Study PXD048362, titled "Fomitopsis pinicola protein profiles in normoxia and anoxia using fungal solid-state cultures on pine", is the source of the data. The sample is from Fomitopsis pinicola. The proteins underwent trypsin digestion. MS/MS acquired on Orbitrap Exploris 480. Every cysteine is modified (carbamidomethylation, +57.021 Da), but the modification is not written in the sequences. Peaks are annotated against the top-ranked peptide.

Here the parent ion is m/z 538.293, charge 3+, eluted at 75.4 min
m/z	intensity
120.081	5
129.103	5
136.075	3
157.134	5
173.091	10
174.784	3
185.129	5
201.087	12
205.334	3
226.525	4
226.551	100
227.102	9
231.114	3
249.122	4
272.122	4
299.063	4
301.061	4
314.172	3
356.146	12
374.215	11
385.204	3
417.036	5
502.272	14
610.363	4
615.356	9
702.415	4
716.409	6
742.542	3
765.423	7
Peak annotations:
173.091 a(2)
201.087 b(2)
272.122 b(3)
314.172 internal EAL
374.215 y(4)
385.204 b(4)
502.272 y(5)
615.356 y(6)
716.409 y(7)
Candidate sequences:
#1 AEALELAAQTLQGAAR, probability 90%
Calculated mass: 1611.8580 Da | Bonds covered: 7 of 15 | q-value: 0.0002 | Measured neutral mass: 1611.857 Da | Order not fixed by the main ion series: A1-E2, E5-Q9, G13-R16